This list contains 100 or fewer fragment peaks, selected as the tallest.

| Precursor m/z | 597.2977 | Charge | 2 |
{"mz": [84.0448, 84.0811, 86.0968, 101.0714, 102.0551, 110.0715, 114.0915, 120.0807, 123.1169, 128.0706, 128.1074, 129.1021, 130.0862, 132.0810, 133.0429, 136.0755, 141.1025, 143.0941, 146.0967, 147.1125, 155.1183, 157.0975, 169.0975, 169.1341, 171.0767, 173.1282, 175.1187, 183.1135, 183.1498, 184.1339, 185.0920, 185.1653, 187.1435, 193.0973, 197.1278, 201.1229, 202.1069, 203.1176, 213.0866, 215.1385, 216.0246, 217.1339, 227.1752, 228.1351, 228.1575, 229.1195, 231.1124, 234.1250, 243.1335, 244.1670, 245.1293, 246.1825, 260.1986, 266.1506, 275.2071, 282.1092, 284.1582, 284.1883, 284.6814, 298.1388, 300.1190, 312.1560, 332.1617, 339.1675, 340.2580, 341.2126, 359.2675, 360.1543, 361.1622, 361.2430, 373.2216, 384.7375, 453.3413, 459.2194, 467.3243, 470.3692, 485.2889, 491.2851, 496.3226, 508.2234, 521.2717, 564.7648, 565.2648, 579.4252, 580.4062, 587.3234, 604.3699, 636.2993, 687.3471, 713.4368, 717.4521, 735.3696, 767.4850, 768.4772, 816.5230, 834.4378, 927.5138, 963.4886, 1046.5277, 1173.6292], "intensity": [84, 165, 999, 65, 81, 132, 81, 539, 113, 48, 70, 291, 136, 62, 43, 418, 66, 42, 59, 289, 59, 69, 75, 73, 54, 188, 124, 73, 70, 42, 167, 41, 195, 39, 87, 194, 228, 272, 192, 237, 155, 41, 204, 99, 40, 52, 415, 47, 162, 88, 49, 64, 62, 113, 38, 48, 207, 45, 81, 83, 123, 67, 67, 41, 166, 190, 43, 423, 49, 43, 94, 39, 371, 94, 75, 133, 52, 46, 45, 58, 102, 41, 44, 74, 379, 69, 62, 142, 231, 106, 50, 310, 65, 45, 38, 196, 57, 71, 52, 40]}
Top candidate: MVEVC(cam)VESIK
Est. probability: 95%
Mods: carbamidomethylation on C5
Molecular formula: C50H88N12O17S2
Matched intensity: 31%
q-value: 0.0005
Identified fragments:
86.0968 → immonium L/I
360.1543 → b3
231.1124 → b2
735.3696 → y6
129.1021 → y1-H2O
147.1125 → y1
203.1176 → a2
834.4378 → y7
84.0811 → immonium K-NH3
130.0862 → y1-NH3
459.2194 → b4
84.0448 → immonium E-H2O
102.0551 → immonium E
963.4886 → y8
332.1617 → a3
260.1986 → y2
133.0429 → immonium C(cam)

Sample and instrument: Species: Mus musculus. The sample: strain: C57BL/6; material: jejunum enterocytes. Peptides were produced with trypsin as the protease. For these spectra the fragmentation method was HCD.